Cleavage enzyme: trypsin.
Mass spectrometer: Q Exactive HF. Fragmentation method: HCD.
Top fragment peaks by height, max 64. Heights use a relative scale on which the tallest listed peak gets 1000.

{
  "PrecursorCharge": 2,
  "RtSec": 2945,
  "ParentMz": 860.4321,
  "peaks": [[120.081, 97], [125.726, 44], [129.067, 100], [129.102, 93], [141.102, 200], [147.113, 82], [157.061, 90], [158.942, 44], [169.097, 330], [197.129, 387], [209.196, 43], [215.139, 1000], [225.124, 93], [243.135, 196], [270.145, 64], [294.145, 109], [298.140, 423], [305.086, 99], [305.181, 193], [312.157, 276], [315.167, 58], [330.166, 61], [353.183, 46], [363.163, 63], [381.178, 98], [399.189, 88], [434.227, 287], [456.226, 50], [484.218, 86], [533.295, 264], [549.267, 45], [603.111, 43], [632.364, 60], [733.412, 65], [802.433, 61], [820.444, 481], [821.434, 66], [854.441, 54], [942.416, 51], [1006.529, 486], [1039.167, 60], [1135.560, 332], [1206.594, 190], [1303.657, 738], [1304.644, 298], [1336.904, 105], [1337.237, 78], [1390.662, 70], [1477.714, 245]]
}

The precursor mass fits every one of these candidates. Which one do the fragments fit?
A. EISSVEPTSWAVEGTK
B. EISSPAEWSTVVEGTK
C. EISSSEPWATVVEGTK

EISSPAEWSTVVEGTK (B). The counts of b and y ions that match are 9 for A, 14 for B and 11 for C.

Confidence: confident, 99%
Fragment annotation: 147.113: y1+, 305.181: y3+, 434.227: y4+, 533.295: y5+, 632.364: y6+, 733.412: y7+, 820.444: y8+, 1006.529: y9+, 1135.560: y10+, 1206.594: y11+, 1303.657: y12+, 1477.714: y14+, 243.135: b2+, 330.166: b3+, 129.102: y1-H2O+, 802.433: y8-H2O+, 225.124: b2-H2O+, 312.157: b3-H2O+, 399.189: b4-H2O+, 215.139: a2+, 141.102: int PA-CO, 169.097: int PA, 298.140: int PAE, 484.218: int PAEW